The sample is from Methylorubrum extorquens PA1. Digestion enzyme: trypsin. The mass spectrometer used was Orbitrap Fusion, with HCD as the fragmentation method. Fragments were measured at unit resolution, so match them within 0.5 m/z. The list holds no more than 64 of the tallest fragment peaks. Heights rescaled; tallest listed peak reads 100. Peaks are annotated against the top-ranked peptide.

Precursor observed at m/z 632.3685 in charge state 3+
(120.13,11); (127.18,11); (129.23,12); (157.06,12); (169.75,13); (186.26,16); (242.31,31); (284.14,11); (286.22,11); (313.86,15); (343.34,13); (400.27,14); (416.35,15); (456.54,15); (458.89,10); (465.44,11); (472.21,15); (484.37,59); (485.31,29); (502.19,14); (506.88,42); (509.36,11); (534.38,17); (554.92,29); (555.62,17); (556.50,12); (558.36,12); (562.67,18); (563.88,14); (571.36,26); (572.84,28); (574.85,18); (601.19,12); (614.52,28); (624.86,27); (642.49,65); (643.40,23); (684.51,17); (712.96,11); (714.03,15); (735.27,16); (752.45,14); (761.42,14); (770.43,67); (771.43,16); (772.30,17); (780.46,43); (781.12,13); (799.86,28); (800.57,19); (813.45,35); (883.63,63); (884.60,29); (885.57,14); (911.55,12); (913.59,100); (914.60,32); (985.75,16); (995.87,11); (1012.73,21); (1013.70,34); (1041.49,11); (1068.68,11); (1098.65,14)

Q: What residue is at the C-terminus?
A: Residue: arginine (R).

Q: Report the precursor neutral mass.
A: 1894.084 Da, from (m/z − 1.00728) × 3.

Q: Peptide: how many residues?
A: 17 residues in total.

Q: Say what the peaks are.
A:
- 913.59: b8
- 770.43: y7
- 642.49: y6
- 883.63: y8
- 484.37: y4
- 506.88: b9^2
- 914.60: b8 isotope
- 884.60: y8 isotope
- 571.36: b5
- 643.40: y6 isotope
- 1012.73: b9
- 555.62: y5
- 684.51: b6
- 771.43: y7 isotope
- 472.21: b4
- 752.45: y7-H2O
- 400.27: b7^2
- 129.23: a1
- 286.22: b5^2

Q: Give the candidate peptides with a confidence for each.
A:
- RMAIVLDNVIQSAPVIR 99%

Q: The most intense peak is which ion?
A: At m/z 913.59 the ion is b8, which denotes the first 8 residues (RMAIVLDN), charge 1+.

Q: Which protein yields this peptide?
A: Protein translocase subunit SecD (secD, A0A1S1P3C0), residues 300 to 316.

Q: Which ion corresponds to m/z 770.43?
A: m/z 770.43 is assigned as y7, that is, the last 7 residues (QSAPVIR), charge 1+.